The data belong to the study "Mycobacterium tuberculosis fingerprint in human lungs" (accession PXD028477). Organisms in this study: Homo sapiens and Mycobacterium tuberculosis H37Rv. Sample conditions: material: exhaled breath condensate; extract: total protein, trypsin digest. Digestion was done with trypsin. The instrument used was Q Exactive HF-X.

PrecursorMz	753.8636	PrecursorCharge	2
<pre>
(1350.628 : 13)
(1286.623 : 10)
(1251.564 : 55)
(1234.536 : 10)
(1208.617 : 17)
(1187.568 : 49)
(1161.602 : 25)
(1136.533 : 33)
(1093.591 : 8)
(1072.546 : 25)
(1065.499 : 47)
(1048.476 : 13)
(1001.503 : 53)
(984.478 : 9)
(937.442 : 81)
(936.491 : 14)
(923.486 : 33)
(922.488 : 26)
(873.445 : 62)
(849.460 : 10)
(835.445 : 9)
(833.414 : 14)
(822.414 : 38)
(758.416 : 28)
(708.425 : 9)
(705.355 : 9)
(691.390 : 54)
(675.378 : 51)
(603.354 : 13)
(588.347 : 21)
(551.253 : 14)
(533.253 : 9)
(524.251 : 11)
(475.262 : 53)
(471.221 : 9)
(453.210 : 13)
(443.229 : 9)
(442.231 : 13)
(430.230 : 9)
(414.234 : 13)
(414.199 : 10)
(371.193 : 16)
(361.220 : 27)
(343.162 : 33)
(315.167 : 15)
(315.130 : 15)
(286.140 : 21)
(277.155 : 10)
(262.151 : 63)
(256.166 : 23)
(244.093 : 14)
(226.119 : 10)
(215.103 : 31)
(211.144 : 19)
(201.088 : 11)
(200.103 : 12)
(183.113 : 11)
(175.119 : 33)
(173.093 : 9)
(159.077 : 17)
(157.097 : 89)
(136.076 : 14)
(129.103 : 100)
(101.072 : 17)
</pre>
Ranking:
* GVVDAQDM[Oxidation]SLNVSR - confident, 99%
Modified residues: oxidation on M8; Theoretical neutral mass: 1505.7144 Da; Precursor error: -1.2 ppm; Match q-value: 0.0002; Protein match: Chaperone protein HtpG (htpG, P9WMJ7); Residues: 340-353; Organism: Mycobacterium tuberculosis; Observed mass: 1505.713 Da
Peak labels: 175.119 is y1 +R | 262.151 is y2 +S | 361.220 is y3 +V | 475.262 is y4 +N | 588.347 is y5 +L | 675.378 is y6 +S | 822.414 is y7 +M[Oxidation] | 937.442 is y8 +D | 1065.499 is y9 +Q | 533.253 is y9^2+ | 1136.533 is y10 +A | 1251.564 is y11 +D | 1350.628 is y12 +V | 157.097 is b2 +GV | 256.166 is b3 +V | 371.193 is b4 +D | 442.231 is b5 +A | 758.416 is y7-64 | 873.445 is y8-64 | 1001.503 is y9-64 | 1048.476 is y9-17 | 524.251 is y9-18^2+ | 1187.568 is y11-64 | 1234.536 is y11-17 | 129.103 is a2 | 414.234 is a5 | 200.103 is int. AQ | 215.103 is int. VD | 244.093 is int. QD | 286.140 is int. VDA | 315.130 is int. DAQ | 315.167 is int. SLN | 414.199 is int. VDAQ | 101.072 is imm(Q)